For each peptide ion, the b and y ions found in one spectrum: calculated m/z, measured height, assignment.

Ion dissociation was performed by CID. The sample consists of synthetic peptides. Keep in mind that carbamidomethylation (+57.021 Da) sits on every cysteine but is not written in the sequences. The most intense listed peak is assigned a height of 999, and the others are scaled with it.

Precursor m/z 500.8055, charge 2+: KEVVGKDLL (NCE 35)
[245.186 128] (y_2)|[257.155 10] (b_5++)|[258.145 166] (b_2)
[273.168 12] (y_5++)|[321.203 20] (b_6++)|[322.703 14] (y_6++)
[357.213 235] (b_3)|[360.213 32] (y_3)|[372.237 21] (y_7++)
[378.716 105] (b_7++)|[435.258 999] (b_8++)|[436.758 43] (y_8++)
[456.282 440] (b_4)|[488.308 66] (y_4)|[513.303 136] (b_5)
[545.329 496] (y_5)|[641.398 190] (b_6)|[644.398 414] (y_6)
[743.466 656] (y_7)|[756.425 178] (b_7)|[869.509 120] (b_8)
[872.509 688] (y_8)

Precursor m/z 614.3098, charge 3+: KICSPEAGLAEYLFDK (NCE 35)
[205.108 2] (y_3++)|[242.186 22] (b_2)|[245.128 9] (b_4++)
[262.140 107] (y_2)|[293.655 4] (b_5++)|[343.181 7] (y_5++)
[358.176 16] (b_6++)|[393.694 46] (b_7++)|[402.217 87] (b_3)
[407.703 16] (y_6++)|[409.208 568] (y_3)|[422.205 76] (b_8++)
[443.221 192] (y_7++)|[478.747 901] (b_9++)|[489.249 197] (b_4)
[499.763 99] (y_8++)|[514.266 812] (b_10++)|[522.292 281] (y_4)
[528.274 117] (y_9++)|[563.793 96] (y_10++)|[578.787 654] (b_11++)
[586.302 81] (b_5)|[628.314 12] (y_11++)|[660.319 401] (b_12++)
[676.840 32] (y_12++)|[685.356 479] (y_5)|[715.344 104] (b_6)
[716.861 999] (b_13++)|[720.356 49] (y_13++)|[786.381 132] (b_7)
[790.395 463] (b_14++)|[800.372 25] (y_14++)|[814.398 781] (y_6)
[843.403 247] (b_8)|[847.908 430] (b_15++)|[856.914 36] (y_15++)
[885.435 744] (y_7)|[956.487 159] (b_9)|[998.519 40] (y_8)
[1027.524 38] (b_10)|[1055.541 30] (y_9)|[1126.578 9] (y_10)
[1156.567 7] (b_11)|[1255.620 1] (y_11)|[1319.630 3] (b_12)

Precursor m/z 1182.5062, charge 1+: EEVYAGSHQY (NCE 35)
[358.161 1] (b_3)|[447.199 211] (y_3)|[521.224 1] (b_4)
[534.231 69] (y_4)|[591.252 248] (y_5)|[592.261 20] (b_5)
[649.283 15] (b_6)|[662.289 315] (y_6)|[736.315 28] (b_7)
[825.353 316] (y_7)|[873.374 395] (b_8)|[924.421 274] (y_8)
[1001.432 999] (b_9)|[1053.464 62] (y_9)

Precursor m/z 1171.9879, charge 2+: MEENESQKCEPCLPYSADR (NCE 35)
[361.183 9] (y_3)|[390.133 7] (b_3)|[448.215 26] (y_4)
[504.176 7] (b_4)|[604.274 1] (y_10++)|[611.278 19] (y_5)
[633.218 56] (b_5)|[633.242 56] (b_10++)|[684.290 7] (y_11++)
[708.331 565] (y_6)|[720.250 12] (b_6)|[748.337 18] (y_12++)
[812.366 22] (y_13++)|[818.326 3] (b_13++)|[821.415 60] (y_7)
[848.309 43] (b_7)|[855.882 70] (y_14++)|[920.404 21] (y_15++)
[976.404 54] (b_8)|[977.425 180] (y_16++)|[981.446 29] (y_8)
[1027.419 26] (b_17++)|[1041.946 114] (y_17++)|[1078.499 999] (y_9)
[1084.932 7] (b_18++)|[1106.468 42] (y_18++)|[1136.435 82] (b_9)
[1207.541 187] (y_10)|[1265.477 351] (b_10)|[1362.530 7] (b_11)
[1367.572 316] (y_11)|[1495.667 195] (y_12)|[1522.561 42] (b_12)
[1623.725 51] (y_13)|[1635.645 211] (b_13)|[1710.757 85] (y_14)
[1732.698 7] (b_14)|[1839.800 7] (y_15)|[1895.761 19] (b_15)
[1953.843 1] (y_16)|[1982.793 4] (b_16)

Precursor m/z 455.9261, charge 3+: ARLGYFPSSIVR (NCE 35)
[171.118 6] (b_3++)|[175.119 9] (y_1)|[194.139 1] (y_3++)
[228.146 7] (b_2)|[237.655 4] (y_4++)|[274.187 43] (y_2)
[281.161 9] (b_5++)|[281.171 9] (y_5++)|[329.698 999] (y_6++)
[341.230 187] (b_3)|[354.695 626] (b_6++)|[387.271 51] (y_3)
[398.251 7] (b_4)|[403.221 247] (b_7++)|[403.232 247] (y_7++)
[446.737 119] (b_8++)|[474.303 89] (y_4)|[484.764 3] (y_8++)
[490.253 34] (b_9++)|[513.274 1] (y_9++)|[546.795 5] (b_10++)
[561.314 279] (b_5)|[561.336 279] (y_5)|[569.816 9] (y_10++)
[596.330 17] (b_11++)|[658.388 260] (y_6)|[708.383 824] (b_6)
[805.436 2] (b_7)|[805.457 2] (y_7)|[892.468 3] (b_8)
[968.520 1] (y_8)|[979.500 1] (b_9)|[1025.542 1] (y_9)

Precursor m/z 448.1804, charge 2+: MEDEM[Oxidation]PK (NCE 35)
[147.113 18] (y_1)|[244.166 86] (y_2)|[260.625 9] (y_4++)
[261.090 331] (b_2)|[318.139 5] (y_5++)|[376.117 82] (b_3)
[382.660 10] (y_6++)|[391.201 55] (y_3)|[505.160 29] (b_4)
[520.244 108] (y_4)|[635.271 999] (y_5)|[652.195 30] (b_5)
[749.248 15] (b_6)|[764.313 404] (y_6)

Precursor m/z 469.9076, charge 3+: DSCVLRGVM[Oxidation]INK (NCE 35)
[131.081 1] (y_2++)|[147.113 37] (y_1)|[203.066 152] (b_2)
[261.141 38] (y_4++)|[261.156 38] (y_2)|[310.675 23] (y_5++)
[339.186 41] (y_6++)|[363.097 124] (b_3)|[366.179 95] (b_6++)
[374.240 55] (y_3)|[394.690 27] (b_7++)|[417.237 302] (y_7++)
[444.224 134] (b_8++)|[473.779 345] (y_8++)|[517.742 108] (b_9++)
[521.275 228] (y_4)|[523.313 937] (y_9++)|[574.284 135] (b_10++)
[575.249 92] (b_5)|[603.328 999] (y_10++)|[620.344 35] (y_5)
[631.305 69] (b_11++)|[646.844 55] (y_11++)|[677.365 173] (y_6)
[731.350 13] (b_6)|[788.372 13] (b_7)|[833.466 2] (y_7)
[887.440 6] (b_8)|[946.550 2] (y_8)|[1034.476 3] (b_9)
[1045.619 1] (y_9)|[1147.560 1] (b_10)|[1205.649 1] (y_10)

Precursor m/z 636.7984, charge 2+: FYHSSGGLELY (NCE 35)
[182.081 21] (y_1)|[295.165 119] (y_2)|[311.139 23] (b_2)
[340.145 2] (b_6++)|[424.208 95] (y_3)|[425.198 43] (b_8++)
[448.198 21] (b_3)|[481.733 22] (y_9++)|[489.719 193] (b_9++)
[537.292 208] (y_4)|[546.261 999] (b_10++)|[563.264 6] (y_10++)
[594.313 5] (y_5)|[622.262 11] (b_5)|[651.335 7] (y_6)
[679.283 10] (b_6)|[736.305 19] (b_7)|[738.367 6] (y_7)
[825.399 13] (y_8)|[849.389 116] (b_8)|[962.458 18] (y_9)
[978.432 416] (b_9)|[1091.516 191] (b_10)|[1125.521 2] (y_10)

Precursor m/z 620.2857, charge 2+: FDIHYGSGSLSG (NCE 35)
[263.103 48] (b_2)|[276.155 42] (y_3)|[363.187 17] (y_4)
[367.169 7] (b_6++)|[376.187 28] (b_3)|[420.209 17] (y_5)
[439.196 2] (b_8++)|[482.712 50] (b_9++)|[489.238 55] (y_10++)
[507.241 64] (y_6)|[513.246 106] (b_4)|[539.254 205] (b_10++)
[546.751 33] (y_11++)|[564.262 59] (y_7)|[582.770 999] (b_11++)
[676.309 59] (b_5)|[727.326 104] (y_8)|[733.330 34] (b_6)
[820.362 58] (b_7)|[864.385 66] (y_9)|[877.384 50] (b_8)
[964.416 238] (b_9)|[977.469 74] (y_10)|[1077.500 431] (b_10)
[1092.496 9] (y_11)

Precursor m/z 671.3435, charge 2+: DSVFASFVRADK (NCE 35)
[203.066 15] (b_2)|[262.140 28] (y_2)|[302.135 125] (b_3)
[333.177 49] (y_3)|[368.211 8] (y_6++)|[411.727 49] (y_7++)
[447.246 77] (y_8++)|[449.203 70] (b_4)|[489.278 208] (y_4)
[505.259 14] (b_9++)|[520.780 519] (y_9++)|[570.314 227] (y_10++)
[588.346 246] (y_5)|[598.291 12] (b_11++)|[607.272 61] (b_6)
[613.830 747] (y_11++)|[735.415 370] (y_6)|[754.341 21] (b_7)
[822.447 999] (y_7)|[853.409 15] (b_8)|[893.484 854] (y_8)
[1009.510 94] (b_9)|[1040.552 551] (y_9)|[1080.547 78] (b_10)
[1139.621 22] (y_10)|[1195.574 229] (b_11)